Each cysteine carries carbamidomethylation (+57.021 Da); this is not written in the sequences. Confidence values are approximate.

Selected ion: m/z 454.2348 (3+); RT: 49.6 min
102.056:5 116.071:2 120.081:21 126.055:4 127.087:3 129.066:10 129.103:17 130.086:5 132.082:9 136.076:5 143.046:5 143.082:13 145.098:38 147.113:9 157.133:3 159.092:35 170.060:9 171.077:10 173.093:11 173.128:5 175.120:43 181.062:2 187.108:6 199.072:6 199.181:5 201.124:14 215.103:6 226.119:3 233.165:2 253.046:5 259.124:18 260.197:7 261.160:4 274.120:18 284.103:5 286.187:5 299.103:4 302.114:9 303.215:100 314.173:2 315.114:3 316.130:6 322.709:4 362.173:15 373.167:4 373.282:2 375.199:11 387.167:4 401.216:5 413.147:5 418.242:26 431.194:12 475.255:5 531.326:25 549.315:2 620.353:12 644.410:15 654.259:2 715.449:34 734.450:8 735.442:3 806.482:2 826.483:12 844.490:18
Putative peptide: NTDWEALIDKR
Confidence: very high, 99%
Modifications: none
Chemical formula: C59H93N17O20
Theoretical neutral mass: 1359.6783 Da
Precursor mass error: +3.1 ppm
Cleavages seen: 7 of 10
Residues the ladder does not order: N1-W4
What each peak is: 303.215 = y2; 175.120 = y1; 159.092 = imm W; 715.449 = y6; 418.242 = y3; 531.326 = y4; 844.490 = y7; 274.120 = int. DW-CO; 644.410 = y5; 826.483 = y7-H2O; 302.114 = int. DW; 199.072 = b2-NH3; 316.130 = int. WE; 102.056 = imm E; 286.187 = y2-NH3; 401.216 = y3-NH3; 387.167 = int. WEA; 322.709 = y5++; 314.173 = int. EAL

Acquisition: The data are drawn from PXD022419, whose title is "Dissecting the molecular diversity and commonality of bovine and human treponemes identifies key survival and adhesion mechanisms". Experimental condition: material: cell pellet. Digestion enzyme: trypsin. MS used: Q Exactive.